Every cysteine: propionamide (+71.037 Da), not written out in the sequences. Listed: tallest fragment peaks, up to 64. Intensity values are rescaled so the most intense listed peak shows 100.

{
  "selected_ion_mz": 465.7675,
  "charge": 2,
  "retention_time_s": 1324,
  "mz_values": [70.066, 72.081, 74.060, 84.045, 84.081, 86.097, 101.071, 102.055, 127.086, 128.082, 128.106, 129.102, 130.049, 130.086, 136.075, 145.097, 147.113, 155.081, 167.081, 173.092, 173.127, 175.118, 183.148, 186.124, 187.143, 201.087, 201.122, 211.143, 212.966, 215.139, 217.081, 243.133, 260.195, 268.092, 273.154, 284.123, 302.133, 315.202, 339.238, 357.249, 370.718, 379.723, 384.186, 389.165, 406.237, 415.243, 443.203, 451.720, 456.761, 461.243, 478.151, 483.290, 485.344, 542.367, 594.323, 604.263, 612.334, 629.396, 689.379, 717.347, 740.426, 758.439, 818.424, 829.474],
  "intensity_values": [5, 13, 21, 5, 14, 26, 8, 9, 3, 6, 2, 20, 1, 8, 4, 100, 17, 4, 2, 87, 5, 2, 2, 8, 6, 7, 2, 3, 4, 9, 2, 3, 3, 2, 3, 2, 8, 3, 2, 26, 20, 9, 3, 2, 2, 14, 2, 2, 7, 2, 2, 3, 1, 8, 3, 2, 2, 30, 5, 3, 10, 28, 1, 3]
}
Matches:
1. TAESGKPLK, 99%
Formula: C40H71N11O14 | Theoretical neutral mass: 929.5182 Da | Explained intensity: 83% | Bonds covered: 8 of 8 | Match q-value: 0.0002 | Protein match: Succinate-semialdehyde dehydrogenase (ALDH5A1, A0AAA9TXM1) | Residues: 134-142 | Specificity: one end was not made by the enzyme | Order not fixed by the main ion series: none
Peak identities: [(145.097, "a(2)"), (173.092, "b(2)"), (629.396, "y(6)"), (758.439, "y(7)"), (357.249, "y(3)"), (86.097, "imm L/I"), (74.060, "a(1)"), (370.718, "y(7)-H2O²⁺"), (129.102, "y(1)-H2O"), (147.113, "y(1)"), (84.081, "imm K-NH3"), (415.243, "y(8)²⁺"), (740.426, "y(7)-H2O"), (102.055, "imm E"), (379.723, "y(7)²⁺"), (542.367, "y(5)"), (186.124, "GK internal"), (130.086, "y(1)-NH3"), (302.133, "b(3)"), (201.087, "AE internal"), (456.761, "precursor-H2O²⁺"), (84.045, "imm E-H2O"), (70.066, "imm P"), (155.081, "b(2)-H2O"), (315.202, "y(6)²⁺"), (211.143, "PL internal"), (260.195, "y(2)"), (273.154, "SGK internal"), (829.474, "y(8)"), (183.148, "PL-CO internal"), (339.238, "y(3)-H2O"), (217.081, "ES internal"), (284.123, "b(3)-H2O"), (406.237, "y(8)-H2O²⁺"), (389.165, "b(4)"), (485.344, "y(4)")]

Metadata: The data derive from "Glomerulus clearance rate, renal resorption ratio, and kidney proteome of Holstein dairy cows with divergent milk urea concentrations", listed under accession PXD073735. The specimen is from Bos taurus. The enzyme used for digestion was trypsin. Run on Q Exactive HF.